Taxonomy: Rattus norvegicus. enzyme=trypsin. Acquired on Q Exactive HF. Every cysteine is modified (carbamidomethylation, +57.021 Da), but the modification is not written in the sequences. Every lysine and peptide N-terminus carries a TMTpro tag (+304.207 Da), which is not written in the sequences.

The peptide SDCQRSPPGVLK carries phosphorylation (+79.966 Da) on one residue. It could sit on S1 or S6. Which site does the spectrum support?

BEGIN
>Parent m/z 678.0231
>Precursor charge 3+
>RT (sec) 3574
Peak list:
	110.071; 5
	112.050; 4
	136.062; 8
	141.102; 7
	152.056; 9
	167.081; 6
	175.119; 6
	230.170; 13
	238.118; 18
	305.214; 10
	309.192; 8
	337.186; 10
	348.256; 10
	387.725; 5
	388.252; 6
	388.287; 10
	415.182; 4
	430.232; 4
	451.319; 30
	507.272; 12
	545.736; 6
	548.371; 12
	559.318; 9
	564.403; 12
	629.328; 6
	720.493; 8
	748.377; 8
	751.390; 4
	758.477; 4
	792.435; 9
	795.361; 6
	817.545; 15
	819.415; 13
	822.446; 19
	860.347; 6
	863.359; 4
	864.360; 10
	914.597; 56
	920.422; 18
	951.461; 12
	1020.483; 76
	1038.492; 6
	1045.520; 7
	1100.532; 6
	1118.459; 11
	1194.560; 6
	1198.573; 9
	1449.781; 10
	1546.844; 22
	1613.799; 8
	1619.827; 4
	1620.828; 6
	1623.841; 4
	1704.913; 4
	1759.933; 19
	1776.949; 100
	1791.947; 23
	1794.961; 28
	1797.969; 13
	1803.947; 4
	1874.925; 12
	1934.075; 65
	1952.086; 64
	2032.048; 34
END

When tested against b2 at 507.272, b4 at 795.361 and b5 at 951.461, the placement at S6 holds and the placement at S1 does not. Site: S6. Peptide: SDCQRS(ph)PPGVLK.

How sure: almost certain
Matched peaks:
mz,ion
305.21,cleaved tag
451.32,y1
507.27,b2
564.40,y2
720.49,y4
795.36,b4
817.55,y5
914.60,y6
951.46,b5
1020.48,b6-H3PO4
1118.46,b6
2032.05,p